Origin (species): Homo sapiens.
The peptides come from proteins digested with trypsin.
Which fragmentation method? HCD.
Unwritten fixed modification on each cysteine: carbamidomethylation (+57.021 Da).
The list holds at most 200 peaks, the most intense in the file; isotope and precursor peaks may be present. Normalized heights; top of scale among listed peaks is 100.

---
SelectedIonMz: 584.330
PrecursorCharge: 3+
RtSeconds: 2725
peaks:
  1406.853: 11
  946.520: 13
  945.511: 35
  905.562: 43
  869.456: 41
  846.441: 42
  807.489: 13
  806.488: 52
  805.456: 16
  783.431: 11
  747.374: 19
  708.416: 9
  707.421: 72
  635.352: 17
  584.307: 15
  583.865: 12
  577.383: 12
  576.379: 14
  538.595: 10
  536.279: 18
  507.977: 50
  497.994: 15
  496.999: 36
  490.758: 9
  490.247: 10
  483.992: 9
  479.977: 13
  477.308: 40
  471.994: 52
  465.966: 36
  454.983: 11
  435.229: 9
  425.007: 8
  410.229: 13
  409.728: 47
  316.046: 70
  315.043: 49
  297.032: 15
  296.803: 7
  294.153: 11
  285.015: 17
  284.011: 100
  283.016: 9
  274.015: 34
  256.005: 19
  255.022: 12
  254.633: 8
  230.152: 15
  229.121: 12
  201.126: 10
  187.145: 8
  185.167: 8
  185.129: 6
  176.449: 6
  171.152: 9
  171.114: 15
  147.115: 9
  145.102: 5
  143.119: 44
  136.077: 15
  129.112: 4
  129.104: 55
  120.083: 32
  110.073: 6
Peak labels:
- 147.115: y1+
- 477.308: y4+
- 576.379: y5+
- 707.421: y6+
- 806.488: y7+
- 905.562: y8+
- 229.121: b2+
- 747.374: b6+
- 846.441: b7+
- 945.511: b8+
- 129.104: y1-H2O+
- 230.152: y2-H2O+
- 201.126: a2+
- 120.083: immonium F
- 807.489: y7+ iso1
- 946.520: b8+ iso1
Top candidate: IDEKNFVVVMVTKTK
Estimated confidence: 0.90
Modified residues: none | Chemical formula: C79H135N19O23S | Calculated mass: 1749.9699 Da | Backbone bonds with an ion: 8 of 14 | Neutral mass: 1749.968 Da